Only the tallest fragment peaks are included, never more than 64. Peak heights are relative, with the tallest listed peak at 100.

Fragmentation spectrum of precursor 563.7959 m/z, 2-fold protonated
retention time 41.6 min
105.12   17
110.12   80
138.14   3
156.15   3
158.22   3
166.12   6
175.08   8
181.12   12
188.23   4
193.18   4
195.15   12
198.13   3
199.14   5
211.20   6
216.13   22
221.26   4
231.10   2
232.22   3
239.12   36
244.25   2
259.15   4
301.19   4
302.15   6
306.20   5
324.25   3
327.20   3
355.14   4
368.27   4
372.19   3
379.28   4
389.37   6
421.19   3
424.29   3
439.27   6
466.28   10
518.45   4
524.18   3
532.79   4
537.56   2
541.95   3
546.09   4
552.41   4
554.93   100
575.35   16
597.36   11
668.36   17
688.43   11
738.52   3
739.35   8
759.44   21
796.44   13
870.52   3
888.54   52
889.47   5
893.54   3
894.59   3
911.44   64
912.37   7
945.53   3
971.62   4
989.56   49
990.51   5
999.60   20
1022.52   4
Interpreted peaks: 175.08 [y1 +R]; 389.37 [y3 +IT]; 518.45 [y4 +E]; 575.35 [y5 +G]; 688.43 [y6 +L]; 759.44 [y7 +A]; 888.54 [y8 +E]; 989.56 [y9 +T]; 239.12 [b2 +HT]; 368.27 [b3 +E]; 439.27 [b4 +A]; 552.41 [b5 +L]; 158.22 [y1-NH3]; 259.15 [y2-NH3]; 870.52 [y8-H2O]; 971.62 [y9-H2O]; 221.26 [b2-H2O]; 421.19 [b4-H2O]; 211.20 [a2]; 554.93 [p-H2O++]; 889.47 [y8 isotope]; 990.51 [y9 isotope]
Match: HTEALGEITR
Confidence in the match: 0.50
Other possibilities: HTEALGELTR (0.50)
Measured neutral mass: 1125.577 Da

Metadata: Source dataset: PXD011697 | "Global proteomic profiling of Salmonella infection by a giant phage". Source organism: Salmonella phage SPN3US. Sample details: material: cells; medium: M9CA medium with glucose. The sample was digested using trypsin. MS used: Orbitrap Fusion Lumos. Low-resolution MS/MS; allow 0.5 m/z on fragment masses.